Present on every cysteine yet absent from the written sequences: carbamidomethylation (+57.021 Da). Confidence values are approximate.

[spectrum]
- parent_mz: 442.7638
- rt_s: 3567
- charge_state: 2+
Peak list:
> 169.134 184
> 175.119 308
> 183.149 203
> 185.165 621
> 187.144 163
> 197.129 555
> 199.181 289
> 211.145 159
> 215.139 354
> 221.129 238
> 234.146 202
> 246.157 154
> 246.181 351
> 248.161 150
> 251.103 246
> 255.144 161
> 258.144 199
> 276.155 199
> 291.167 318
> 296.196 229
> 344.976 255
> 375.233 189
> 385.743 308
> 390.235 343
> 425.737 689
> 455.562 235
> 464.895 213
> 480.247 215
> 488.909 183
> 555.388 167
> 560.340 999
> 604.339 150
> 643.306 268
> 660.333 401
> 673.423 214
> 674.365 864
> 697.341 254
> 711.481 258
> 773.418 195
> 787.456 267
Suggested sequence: NPLGLVGSK
Reliability: 99%
Formula: C39H69N11O12
Monoisotopic mass: 883.5127 Da
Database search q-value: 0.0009
Residues whose order the peaks leave open: G4-L5, S8-K9
Interpreted peaks: y_2 = 234.15, y_3 = 291.17, y_8(2+) = 385.74, y_4 = 390.24, y_6 = 560.34, y_7 = 673.42

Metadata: Sample: Aquifex aeolicus. Sample conditions: strain: VF5; material: cells; medium: SME mineral medium with H2/CO2 and thiosulfate; time: late exponential phase; extract: soluble fraction. Protein digestion was performed with trypsin. The instrument in this experiment was Q Exactive; ions were fragmented by HCD.